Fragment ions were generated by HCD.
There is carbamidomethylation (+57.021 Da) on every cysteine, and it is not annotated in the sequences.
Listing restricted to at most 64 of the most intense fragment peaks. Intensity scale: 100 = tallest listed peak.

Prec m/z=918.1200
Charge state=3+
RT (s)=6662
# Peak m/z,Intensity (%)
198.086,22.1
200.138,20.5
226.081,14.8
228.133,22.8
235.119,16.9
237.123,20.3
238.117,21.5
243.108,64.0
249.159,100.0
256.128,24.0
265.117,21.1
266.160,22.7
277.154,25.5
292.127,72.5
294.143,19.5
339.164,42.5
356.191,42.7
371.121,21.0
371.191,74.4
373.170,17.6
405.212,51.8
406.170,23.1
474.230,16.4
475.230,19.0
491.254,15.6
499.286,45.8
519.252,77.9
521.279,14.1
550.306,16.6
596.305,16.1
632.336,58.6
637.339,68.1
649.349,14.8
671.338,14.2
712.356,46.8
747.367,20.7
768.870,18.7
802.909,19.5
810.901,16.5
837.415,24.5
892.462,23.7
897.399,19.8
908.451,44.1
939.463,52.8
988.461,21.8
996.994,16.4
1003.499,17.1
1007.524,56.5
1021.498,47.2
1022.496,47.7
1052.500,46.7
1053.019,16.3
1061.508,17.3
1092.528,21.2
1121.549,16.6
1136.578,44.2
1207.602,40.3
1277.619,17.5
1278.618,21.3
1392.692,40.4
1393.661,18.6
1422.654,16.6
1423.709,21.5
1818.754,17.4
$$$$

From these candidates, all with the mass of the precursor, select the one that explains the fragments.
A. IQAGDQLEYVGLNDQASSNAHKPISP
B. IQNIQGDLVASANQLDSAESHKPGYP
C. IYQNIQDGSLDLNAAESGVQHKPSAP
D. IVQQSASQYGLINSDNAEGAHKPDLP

Best fit: C

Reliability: very strong, 99%
Marked peaks: y4+ (371.191), y5+ (499.286), y10+ (1007.524), y11+ (1136.578), y12+ (1207.602), y13+ (1278.618), y14+ (1392.692), y16++ (810.901), y19++ (939.463), y20++ (996.994), b2+ (277.154), b3+ (405.212), b4+ (519.252), b5+ (632.336), y3-H2O+ (256.128), y7-NH3+ (747.367), y20-NH3++ (988.461), y21-NH3++ (1052.500), a2+ (249.159), int(NI-CO) (200.138), int(NI) (228.133), int(QN) (243.108), int(HK) (266.160), int(YQ) (292.127), int(QNI) (356.191), int(DGSL) (373.170), int(YQN) (406.170)